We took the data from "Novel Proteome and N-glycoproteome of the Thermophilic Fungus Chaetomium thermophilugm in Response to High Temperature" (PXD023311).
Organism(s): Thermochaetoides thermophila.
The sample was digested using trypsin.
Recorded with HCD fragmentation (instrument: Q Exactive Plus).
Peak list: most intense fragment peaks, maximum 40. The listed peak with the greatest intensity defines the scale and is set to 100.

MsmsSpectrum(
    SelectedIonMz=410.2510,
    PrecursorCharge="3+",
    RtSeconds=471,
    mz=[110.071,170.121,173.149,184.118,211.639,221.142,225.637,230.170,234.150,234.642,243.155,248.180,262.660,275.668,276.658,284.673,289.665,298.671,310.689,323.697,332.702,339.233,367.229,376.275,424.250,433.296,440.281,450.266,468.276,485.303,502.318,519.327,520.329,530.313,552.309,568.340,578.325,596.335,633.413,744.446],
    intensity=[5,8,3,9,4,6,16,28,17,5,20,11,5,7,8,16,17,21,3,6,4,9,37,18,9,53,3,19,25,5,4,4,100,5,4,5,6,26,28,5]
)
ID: (tmt)-HTQLSGK(tmt)
Certainty: 0.99
Formula: C48[13C]8H95N13[15N]2O15; Monoisotopic mass: 1227.7341 Da; Error: -2.4 ppm; Bonds covered: 6 of 6; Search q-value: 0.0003; Measured neutral mass: 1227.731 Da; Stretches of unproven order: none
Fragment matches:
110.071: imm. H
184.118: b1++
225.637: b2-H2O++
230.170: cleaved tag
234.642: b2++
289.665: b3-H2O++
298.671: b3++
339.233: a1
367.229: b1
376.275: y1
433.296: y2
440.281: a2
450.266: b2-H2O
468.276: b2
502.318: y3-H2O
520.329: y3
568.340: a3
578.325: b3-H2O
596.335: b3
633.413: y4
744.446: y5-NH3